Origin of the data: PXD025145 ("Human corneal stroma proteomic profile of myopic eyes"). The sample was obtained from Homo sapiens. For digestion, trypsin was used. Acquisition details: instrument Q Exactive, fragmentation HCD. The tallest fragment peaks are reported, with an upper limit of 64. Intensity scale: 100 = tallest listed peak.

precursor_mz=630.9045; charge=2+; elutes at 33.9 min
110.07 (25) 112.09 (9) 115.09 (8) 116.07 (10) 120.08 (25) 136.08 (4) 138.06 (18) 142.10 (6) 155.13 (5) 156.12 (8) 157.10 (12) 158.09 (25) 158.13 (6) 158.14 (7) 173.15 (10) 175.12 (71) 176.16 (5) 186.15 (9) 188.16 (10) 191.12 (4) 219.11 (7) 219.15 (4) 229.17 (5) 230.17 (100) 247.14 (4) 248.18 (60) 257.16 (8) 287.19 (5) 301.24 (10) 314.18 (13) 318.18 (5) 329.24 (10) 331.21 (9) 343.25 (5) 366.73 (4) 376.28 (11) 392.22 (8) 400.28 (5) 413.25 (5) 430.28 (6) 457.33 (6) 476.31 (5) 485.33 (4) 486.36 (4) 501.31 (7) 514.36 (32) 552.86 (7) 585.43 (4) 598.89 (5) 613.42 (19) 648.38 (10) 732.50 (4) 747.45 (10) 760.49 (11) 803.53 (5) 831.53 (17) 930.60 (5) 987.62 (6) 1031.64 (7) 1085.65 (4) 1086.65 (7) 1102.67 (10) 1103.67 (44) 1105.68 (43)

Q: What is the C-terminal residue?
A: R, arginine.

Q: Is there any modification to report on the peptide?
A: Yes, the following: a TMT 6/10/11-plex tag on K3.

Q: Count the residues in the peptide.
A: It contains 10 residues.

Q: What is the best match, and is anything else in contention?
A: GVK(+229.16)VFAVGVR (99%)

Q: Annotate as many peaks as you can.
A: 175.12 is y1 +R, 331.21 is y3 +GV, 430.28 is y4 +V, 501.31 is y5 +A, 648.38 is y6 +F, 747.45 is y7 +V, 552.86 is y8²⁺ +K(+229.16), 157.10 is b2 +GV, 514.36 is b3 +K(+229.16), 613.42 is b4 +V, 760.49 is b5 +F, 831.53 is b6 +A, 930.60 is b7 +V, 987.62 is b8 +G, 158.09 is y1-NH3, 257.16 is y2-NH3, 314.18 is y3-NH3, 413.25 is y4-NH3, 486.36 is a3, 732.50 is a5, 803.53 is a6, 318.18 is internal VFA, 112.09 is imm(R-NH3), 120.08 is imm(F), 230.17 is cleaved tag

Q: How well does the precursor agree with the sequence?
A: With a calculated m/z of 630.9031, the error comes to +2.2 ppm.

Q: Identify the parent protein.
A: Collagen alpha-3(VI) chain (COL6A3, P12111), residues 1770 to 1779.

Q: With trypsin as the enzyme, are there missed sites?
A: 1, after K3.

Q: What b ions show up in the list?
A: b2, b3, b4, b5, b6, b7 and b8.